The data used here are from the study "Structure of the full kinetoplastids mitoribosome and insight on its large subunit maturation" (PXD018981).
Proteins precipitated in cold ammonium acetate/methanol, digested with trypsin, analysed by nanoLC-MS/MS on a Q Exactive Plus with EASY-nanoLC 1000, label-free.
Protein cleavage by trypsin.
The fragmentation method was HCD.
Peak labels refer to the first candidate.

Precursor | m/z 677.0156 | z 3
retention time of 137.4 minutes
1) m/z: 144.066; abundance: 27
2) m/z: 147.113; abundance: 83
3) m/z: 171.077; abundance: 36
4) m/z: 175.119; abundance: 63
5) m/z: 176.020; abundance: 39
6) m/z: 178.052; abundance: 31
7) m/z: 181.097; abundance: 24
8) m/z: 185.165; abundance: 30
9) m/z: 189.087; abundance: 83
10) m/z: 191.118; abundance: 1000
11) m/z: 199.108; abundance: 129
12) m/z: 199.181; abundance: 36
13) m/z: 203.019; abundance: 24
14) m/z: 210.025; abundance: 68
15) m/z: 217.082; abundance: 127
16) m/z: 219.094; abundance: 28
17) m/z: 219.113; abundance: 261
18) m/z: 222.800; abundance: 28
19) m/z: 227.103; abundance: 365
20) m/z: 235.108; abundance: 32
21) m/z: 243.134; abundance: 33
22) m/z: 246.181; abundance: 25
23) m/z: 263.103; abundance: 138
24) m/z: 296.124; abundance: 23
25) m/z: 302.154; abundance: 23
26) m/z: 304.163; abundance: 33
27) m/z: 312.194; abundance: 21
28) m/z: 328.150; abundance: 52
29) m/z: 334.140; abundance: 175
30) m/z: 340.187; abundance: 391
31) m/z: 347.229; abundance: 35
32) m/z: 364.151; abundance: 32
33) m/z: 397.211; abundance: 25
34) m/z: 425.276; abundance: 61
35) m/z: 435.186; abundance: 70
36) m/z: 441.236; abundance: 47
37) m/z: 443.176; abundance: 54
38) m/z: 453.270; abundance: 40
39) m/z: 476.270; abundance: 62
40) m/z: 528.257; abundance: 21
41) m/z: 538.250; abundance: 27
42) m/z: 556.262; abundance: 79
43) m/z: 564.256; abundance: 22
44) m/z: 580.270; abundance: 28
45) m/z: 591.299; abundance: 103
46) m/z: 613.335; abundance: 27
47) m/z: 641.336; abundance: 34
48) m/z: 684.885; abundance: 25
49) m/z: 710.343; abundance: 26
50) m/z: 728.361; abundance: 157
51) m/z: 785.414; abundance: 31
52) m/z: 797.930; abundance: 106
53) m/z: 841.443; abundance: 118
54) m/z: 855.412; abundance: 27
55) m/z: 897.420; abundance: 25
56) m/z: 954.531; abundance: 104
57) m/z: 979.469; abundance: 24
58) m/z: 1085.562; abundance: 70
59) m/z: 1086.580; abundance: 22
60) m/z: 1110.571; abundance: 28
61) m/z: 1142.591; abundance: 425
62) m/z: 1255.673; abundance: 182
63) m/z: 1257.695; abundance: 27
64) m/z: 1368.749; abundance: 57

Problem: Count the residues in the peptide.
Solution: Its length is 18 residues.

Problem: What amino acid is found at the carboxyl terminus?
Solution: It is lysine (K).

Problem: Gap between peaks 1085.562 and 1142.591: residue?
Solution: It works out to 57.029, which fits glycine (G) (residue mass 57.021).

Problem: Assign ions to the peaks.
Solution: 147.113: y1, 181.097: internal TP-H2O, 189.087: internal DT-CO, 191.118: a2, 199.108: internal TP, 217.082: internal DT, 219.113: b2, 227.103: internal PE, 235.108: internal FD-CO, 243.134: internal EL, 246.181: y2, 263.103: internal FD, 302.154: internal IGM, 328.150: internal TPE, 334.140: b3, 340.187: internal PEL, 347.229: y3, 364.151: internal FDT, 435.186: b4, 441.236: internal TPEL, 443.176: internal DTPE, 453.270: internal PELI, 476.270: y4, 591.299: y5, 641.336: internal PELIGM, 684.885: y12^2, 710.343: y6-H2O, 728.361: y6, 797.930: y14^2, 841.443: y7, 954.531: y8, 1085.562: y9, 1142.591: y10, 1255.673: y11, 1368.749: y12

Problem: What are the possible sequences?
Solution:
  AFDTPELIGMLLHDETVK (99%)

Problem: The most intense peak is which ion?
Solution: m/z 191.118 is due to a2, that is, the first 2 residues (AF), charge 1+, minus CO.

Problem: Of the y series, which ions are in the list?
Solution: y1, y2, y3, y4, y5, y6, y7, y8, y9, y10, y11, y12 and y14.

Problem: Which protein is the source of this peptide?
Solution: Uncharacterized protein (LtaPh_2117000, A0A640KFB9, Leishmania tarentolae), residues 98 to 115.

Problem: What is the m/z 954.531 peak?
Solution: m/z 954.531 represents y8, namely the last 8 residues (LLHDETVK), charge 1+.